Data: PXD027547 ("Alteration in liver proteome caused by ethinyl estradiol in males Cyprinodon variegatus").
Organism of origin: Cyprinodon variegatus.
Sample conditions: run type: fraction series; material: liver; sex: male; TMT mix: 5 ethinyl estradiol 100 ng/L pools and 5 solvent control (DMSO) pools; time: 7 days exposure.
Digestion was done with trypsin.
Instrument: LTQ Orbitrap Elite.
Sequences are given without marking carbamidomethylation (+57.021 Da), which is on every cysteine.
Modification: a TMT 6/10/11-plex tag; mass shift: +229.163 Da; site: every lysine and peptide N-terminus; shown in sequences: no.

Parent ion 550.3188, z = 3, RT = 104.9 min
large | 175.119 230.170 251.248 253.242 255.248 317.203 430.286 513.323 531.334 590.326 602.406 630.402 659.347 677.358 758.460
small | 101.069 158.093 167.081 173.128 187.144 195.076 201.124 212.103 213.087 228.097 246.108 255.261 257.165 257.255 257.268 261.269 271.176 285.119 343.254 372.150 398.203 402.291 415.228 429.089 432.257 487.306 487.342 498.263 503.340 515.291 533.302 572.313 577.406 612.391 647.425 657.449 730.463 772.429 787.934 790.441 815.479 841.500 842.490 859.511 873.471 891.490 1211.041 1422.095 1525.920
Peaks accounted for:
- 175.119: y1
- 432.257: y4
- 533.302: y5
- 590.326: y6
- 677.358: y7
- 790.441: y8
- 891.490: y9
- 317.203: b1
- 430.286: b2
- 531.334: b3
- 630.402: b4
- 758.460: b5
- 859.511: b6
- 158.093: y1-NH3
- 271.176: y2-NH3
- 415.228: y4-NH3
- 515.291: y5-H2O
- 572.313: y6-H2O
- 659.347: y7-H2O
- 772.429: y8-H2O
- 873.471: y9-H2O
- 513.323: b3-H2O
- 612.391: b4-H2O
- 841.500: b6-H2O
- 842.490: b6-NH3
- 402.291: a2
- 503.340: a3
- 602.406: a4
- 730.463: a5
- 173.128: int TV-CO
- 201.124: int TV
- 228.097: int SGT-H2O
- 246.108: int SGT
- 230.170: tag ion
Call: SITVQTISGTGSLR, 99%
Formula: C67[13C]4H126N19[15N]O24 | Theoretical neutral mass: 1647.9358 Da | Intensity explained: 72% | Backbone bonds with an ion: 11 of 13 | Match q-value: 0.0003